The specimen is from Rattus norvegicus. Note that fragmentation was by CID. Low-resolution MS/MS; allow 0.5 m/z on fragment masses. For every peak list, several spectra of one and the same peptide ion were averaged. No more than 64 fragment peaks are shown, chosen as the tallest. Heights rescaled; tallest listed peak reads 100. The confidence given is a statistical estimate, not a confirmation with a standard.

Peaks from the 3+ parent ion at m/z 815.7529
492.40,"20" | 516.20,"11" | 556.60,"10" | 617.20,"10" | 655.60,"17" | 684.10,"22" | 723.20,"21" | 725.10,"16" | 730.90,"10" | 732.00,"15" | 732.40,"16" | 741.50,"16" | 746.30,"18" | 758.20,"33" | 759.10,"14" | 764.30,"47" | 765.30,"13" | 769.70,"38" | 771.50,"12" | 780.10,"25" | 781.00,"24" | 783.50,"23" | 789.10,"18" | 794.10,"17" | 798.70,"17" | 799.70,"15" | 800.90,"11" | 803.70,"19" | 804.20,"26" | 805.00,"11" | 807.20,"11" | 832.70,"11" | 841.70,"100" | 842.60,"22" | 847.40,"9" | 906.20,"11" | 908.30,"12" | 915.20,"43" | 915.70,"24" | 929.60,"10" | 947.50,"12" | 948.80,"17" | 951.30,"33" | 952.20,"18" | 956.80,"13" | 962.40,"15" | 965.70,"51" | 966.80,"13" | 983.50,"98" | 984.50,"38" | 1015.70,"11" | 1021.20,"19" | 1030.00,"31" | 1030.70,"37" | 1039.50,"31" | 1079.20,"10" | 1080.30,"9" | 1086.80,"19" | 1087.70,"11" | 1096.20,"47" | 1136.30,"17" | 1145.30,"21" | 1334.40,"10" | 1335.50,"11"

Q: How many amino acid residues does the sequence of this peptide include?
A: Its length is 23 residues.

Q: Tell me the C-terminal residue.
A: R = arginine.

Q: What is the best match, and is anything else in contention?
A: {"GVVMETFGSGNGPTKPDLIQELR": "99%"}

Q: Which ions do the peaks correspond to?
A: 841.70 [y16^2] | 983.50 [y8] | 965.70 [y18^2] | 764.30 [b7] | 915.20 [y17^2] | 769.70 [y14^2] | 984.50 [y8 isotope] | 951.30 [b19^2] | 1030.00 [y19^2] | 684.10 [y12^2] | 1145.30 [y21^2] | 492.40 [y8^2] | 746.30 [b7-H2O] | 655.60 [y11^2] | 732.00 [b15^2 or y13-H2O^2] | 765.30 [b7 isotope] | 908.30 [b9] | 771.50 [y6] | 516.20 [b5] | 617.20 [b6 or b13^2] | 1334.40 [b14] | 730.90 [y20^3]

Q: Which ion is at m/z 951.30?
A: m/z 951.30 corresponds to b19^2, i.e. the first 19 residues (GVVMETFGSGNGPTKPDLI), charge 2+.

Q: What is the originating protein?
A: 60 kDa lysophospholipase (Aspg, O88202), residues 262 to 284.